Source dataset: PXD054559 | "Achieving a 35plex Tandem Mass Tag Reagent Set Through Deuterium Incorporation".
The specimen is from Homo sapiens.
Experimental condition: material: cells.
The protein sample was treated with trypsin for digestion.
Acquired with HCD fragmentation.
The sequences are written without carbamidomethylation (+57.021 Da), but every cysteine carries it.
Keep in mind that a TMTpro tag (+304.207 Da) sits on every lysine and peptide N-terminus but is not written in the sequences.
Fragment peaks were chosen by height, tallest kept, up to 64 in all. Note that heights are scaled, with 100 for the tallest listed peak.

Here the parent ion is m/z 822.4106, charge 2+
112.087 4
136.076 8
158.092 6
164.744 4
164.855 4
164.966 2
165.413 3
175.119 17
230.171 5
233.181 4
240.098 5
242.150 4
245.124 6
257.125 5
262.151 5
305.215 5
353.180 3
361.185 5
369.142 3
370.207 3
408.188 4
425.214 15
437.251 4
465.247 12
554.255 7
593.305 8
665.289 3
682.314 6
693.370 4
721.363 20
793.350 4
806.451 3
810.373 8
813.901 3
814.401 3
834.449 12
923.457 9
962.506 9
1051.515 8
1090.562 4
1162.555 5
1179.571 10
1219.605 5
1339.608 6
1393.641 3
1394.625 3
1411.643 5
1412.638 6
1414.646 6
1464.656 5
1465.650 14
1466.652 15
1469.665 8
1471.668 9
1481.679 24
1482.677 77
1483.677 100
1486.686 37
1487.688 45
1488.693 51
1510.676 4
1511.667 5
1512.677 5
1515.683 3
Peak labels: 112.087 immonium R-NH3, 136.076 immonium Y, 158.092 y1-NH3, 175.119 y1, 245.124 y2-NH3, 262.151 y2, 305.215 intact tag, 370.207 internal-QQL, 408.188 y3-NH3, 425.214 y3, 437.251 a1, 465.247 b1, 554.255 y4, 593.305 b2, 665.289 y5-NH3, 682.314 y5, 693.370 a3, 721.363 b3, 793.350 y6-NH3, 806.451 a4, 810.373 y6, 813.901 prec-NH3++, 814.401 prec-NH3++ isotope, 834.449 b4, 923.457 y7, 962.506 b5, 1051.515 y8, 1090.562 b6, 1162.555 y9-NH3, 1179.571 y9, 1219.605 b7
Top candidate: CQQLQQEYSR [0.99]
Mods: only the fixed ones | Precursor mass error: +0.5 ppm | Matched intensity: 31% | Bond coverage: 9 of 9 | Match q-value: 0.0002 | Source protein: CDK5 regulatory subunit-associated protein 3 (CDK5RAP3, Q96JB5)